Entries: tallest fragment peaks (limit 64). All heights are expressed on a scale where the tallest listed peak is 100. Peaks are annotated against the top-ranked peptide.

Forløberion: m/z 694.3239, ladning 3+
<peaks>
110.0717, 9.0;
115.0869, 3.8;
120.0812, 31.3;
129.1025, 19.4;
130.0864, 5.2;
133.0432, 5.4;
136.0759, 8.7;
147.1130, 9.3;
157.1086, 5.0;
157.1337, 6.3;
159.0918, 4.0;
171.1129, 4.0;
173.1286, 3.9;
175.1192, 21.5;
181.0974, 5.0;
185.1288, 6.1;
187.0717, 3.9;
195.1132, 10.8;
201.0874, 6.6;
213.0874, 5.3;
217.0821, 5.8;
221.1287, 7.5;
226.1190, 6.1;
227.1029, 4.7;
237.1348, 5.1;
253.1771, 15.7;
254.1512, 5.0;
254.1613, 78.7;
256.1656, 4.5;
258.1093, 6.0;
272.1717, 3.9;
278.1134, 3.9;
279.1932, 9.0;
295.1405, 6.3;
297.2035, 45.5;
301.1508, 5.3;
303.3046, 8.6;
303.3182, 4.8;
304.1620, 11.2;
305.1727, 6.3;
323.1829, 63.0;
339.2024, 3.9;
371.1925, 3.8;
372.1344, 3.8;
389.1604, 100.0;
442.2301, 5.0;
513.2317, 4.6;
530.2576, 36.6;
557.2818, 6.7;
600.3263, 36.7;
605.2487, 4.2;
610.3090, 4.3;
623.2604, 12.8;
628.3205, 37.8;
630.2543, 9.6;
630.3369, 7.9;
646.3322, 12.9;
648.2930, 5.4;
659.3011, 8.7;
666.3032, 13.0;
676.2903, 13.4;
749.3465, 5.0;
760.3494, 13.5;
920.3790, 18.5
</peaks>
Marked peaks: 175.1192 = y(1) | 304.1620 = y(2) | 530.2576 = y(4) | 659.3011 = y(5) | 760.3494 = y(6) | 920.3790 = y(7) | 171.1129 = b(2) | 371.1925 = b(4) | 442.2301 = b(5) | 157.1086 = y(1)-H2O | 513.2317 = y(4)-NH3 | 120.0812 = Imm-F | 133.0432 = Imm-C(cam)
Putative peptide: LGEAALFSESGVC[Carbamidomethyl]TEPEER
How sure: 99%
Intensity explained: 20%; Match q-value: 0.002; Observed mass: 2079.950 Da

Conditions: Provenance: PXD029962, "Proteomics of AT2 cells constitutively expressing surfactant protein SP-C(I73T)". The origin of the sample is Mus musculus. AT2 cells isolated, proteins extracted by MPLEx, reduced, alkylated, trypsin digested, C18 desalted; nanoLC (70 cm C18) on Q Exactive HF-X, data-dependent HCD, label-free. The sample: strain: C57BL/6J; material: isolated lung alveolar type 2 cells; genotype: Sftpc I73T knock-in (I73T/CreERT). Digestion: trypsin. The spectra were recorded with HCD fragmentation.